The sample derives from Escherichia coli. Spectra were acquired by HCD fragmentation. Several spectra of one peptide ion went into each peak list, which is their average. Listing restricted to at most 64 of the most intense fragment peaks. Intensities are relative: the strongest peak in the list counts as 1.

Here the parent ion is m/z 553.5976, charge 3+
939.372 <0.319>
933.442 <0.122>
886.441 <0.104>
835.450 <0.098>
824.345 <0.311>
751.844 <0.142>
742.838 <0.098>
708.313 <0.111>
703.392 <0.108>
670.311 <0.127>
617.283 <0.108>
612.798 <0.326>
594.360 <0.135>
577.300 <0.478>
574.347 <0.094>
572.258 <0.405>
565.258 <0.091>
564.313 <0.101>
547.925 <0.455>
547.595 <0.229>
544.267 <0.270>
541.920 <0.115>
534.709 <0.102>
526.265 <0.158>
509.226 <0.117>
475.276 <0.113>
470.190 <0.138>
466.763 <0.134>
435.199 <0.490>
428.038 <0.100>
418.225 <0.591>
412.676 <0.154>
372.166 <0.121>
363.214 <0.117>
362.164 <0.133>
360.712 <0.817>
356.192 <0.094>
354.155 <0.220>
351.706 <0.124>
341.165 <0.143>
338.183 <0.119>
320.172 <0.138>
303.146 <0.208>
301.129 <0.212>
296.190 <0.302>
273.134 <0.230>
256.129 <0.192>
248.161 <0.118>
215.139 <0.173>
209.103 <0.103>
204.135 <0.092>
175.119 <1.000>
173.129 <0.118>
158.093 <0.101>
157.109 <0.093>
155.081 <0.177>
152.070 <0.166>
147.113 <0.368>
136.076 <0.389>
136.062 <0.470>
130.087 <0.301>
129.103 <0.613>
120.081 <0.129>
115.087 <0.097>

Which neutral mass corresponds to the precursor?
From (m/z − 1.00728) × 3 we get 1657.771 Da.

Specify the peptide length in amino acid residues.
12 residues in total.

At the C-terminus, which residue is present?
R (arginine).

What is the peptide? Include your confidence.
YRDHHDDEFIRR
Reliability: 0.99

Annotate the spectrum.
120.081 -> F immonium | 136.076 -> Y immonium | 157.109 -> y1-H2O | 158.093 -> y1-NH3 | 175.119 -> y1 | 296.190 -> y4++ | 303.146 -> b2-NH3 | 320.172 -> b2 | 351.706 -> y5-H2O++ | 360.712 -> y5++ | 412.676 -> b6++ | 418.225 -> y6++ | 435.199 -> b3 | 470.190 -> b7++ | 534.709 -> b8++ | 544.267 -> y8++ | 547.595 -> precursor-H2O+++ | 547.925 -> precursor-NH3+++ | 572.258 -> b4 | 574.347 -> y4-NH3 | 612.798 -> y9++ | 670.311 -> y10++ | 703.392 -> y5-NH3 | 742.838 -> b11++ | 824.345 -> b6 | 835.450 -> y6 | 933.442 -> y7-NH3 | 939.372 -> b7